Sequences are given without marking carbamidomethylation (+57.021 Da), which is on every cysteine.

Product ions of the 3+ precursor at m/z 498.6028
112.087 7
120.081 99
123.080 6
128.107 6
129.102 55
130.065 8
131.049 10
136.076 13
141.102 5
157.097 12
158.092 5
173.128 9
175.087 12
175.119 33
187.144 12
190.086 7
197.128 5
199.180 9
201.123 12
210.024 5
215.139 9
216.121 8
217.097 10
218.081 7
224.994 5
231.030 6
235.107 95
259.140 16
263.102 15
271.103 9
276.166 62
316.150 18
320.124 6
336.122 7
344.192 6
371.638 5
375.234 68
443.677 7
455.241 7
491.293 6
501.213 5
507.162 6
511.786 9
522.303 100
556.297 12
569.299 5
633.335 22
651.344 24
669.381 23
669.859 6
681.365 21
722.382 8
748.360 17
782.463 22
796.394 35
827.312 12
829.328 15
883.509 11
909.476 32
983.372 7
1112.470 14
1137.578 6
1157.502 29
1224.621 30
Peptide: GVISDILDW[+3.9949]KTSR, very likely
Monoisotopic mass: 1492.7886 Da
Mass error: -1.3 ppm
Bond coverage: 9 of 12
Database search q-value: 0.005
Species: Homo sapiens
Neutral mass: 1492.787 Da
Order not shown by the fragments: G1-V2, K10-S12
Peak labels:
  112.087 immonium R-NH3
  129.102 a2+
  157.097 b2+
  158.092 y1-NH3+
  175.119 y1+
  316.150 internal ISD
  455.241 y7++
  491.293 y4+
  511.786 y8++
  569.299 y9++
  651.344 b12-H2O++
  681.365 y5+
  796.394 y6+
  909.476 y7+
  1137.578 y9+
  1224.621 y10+

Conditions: The sample was sourced from Homo sapiens. Experimental condition: strain: HEK293T; material: cell lysate pulldown; extract: neutravidin affinity pulldown. Enzymatic digestion was performed using trypsin. Analysis was carried out on Orbitrap Exploris 480. Fragments with a clear isotope pattern were recalculated as singly charged ions.